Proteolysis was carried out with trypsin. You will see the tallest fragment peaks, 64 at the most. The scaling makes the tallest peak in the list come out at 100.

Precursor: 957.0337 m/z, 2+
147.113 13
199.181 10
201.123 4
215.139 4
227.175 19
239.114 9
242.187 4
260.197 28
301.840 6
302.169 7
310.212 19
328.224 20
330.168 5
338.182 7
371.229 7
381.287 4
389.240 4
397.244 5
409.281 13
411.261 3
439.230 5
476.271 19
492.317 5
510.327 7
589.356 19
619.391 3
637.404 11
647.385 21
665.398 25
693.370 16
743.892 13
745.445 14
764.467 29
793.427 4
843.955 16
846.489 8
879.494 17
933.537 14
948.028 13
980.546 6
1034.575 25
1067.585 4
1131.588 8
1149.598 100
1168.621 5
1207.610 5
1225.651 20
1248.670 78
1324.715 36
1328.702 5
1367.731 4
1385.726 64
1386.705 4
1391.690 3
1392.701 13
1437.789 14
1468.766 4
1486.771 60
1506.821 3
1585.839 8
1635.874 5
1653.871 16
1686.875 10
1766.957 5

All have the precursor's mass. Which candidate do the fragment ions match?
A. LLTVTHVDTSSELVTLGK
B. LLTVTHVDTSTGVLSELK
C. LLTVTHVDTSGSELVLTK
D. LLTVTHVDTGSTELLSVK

LLTVTHVDTSTGVLSELK, listed as B. The matched b and y ions number 22 for A, 29 for B, 22 for C and 21 for D.

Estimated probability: 0.99
Annotation: y1 147.113; a2 199.181; int TV 201.123; int LT 215.139; b2 227.175; int TH 239.114; y2-H2O 242.187; y2 260.197; int TVT 302.169; b3-H2O 310.212; b3 328.224; int LSE 330.168; int VTH 338.182; y3-H2O 371.229; y3 389.240; b4-H2O 409.281; int TVTH 439.230; y4 476.271; b5-H2O 510.327; y5 589.356; a6 637.404; b6-H2O 647.385; b6 665.398; y13 2+ 693.370; y14 2+ 743.892; y7 745.445; b7 764.467; y15 2+ 793.427; y16 2+ 843.955; y8 846.489; b8 879.494; precursor-H2O 2+ 948.028; b9 980.546; y10 1034.575; y11-H2O 1131.588; y11 1149.598; b11 1168.621; b12 1225.651; y12 1248.670; b13 1324.715; y13 1385.726; b14 1437.789; y14-H2O 1468.766; y14 1486.771; b15-H2O 1506.821; y15 1585.839; b16-H2O 1635.874; b16 1653.871; b17 1766.957